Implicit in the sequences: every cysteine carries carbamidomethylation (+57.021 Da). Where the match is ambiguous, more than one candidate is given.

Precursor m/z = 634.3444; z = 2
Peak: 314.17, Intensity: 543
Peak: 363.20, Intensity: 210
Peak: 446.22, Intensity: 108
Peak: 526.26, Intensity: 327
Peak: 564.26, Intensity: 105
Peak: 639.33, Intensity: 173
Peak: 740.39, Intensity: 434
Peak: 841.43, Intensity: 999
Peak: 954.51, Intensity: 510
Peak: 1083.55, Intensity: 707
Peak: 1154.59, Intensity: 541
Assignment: LAELTTLYESK
How sure: confident
Modified residues: none; Formula: C57H94N12O20; Calculated monoisotopic mass: 1266.6707 Da; Precursor error: +2.8 ppm; Matched intensity: 91%; Bond coverage: 7 of 10; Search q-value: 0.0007
Peak identities: 314.17 b_3, 526.26 y_4, 639.33 y_5, 740.39 y_6, 841.43 y_7, 954.51 y_8, 1083.55 y_9, 1154.59 y_10

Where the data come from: The sample was sourced from Arabidopsis thaliana. Conditions of this sample: strain: Col-0; time: 2.5 weeks growth; medium: soil, 16 hour photoperiod. Digest: trypsin. Data acquired on Q Exactive.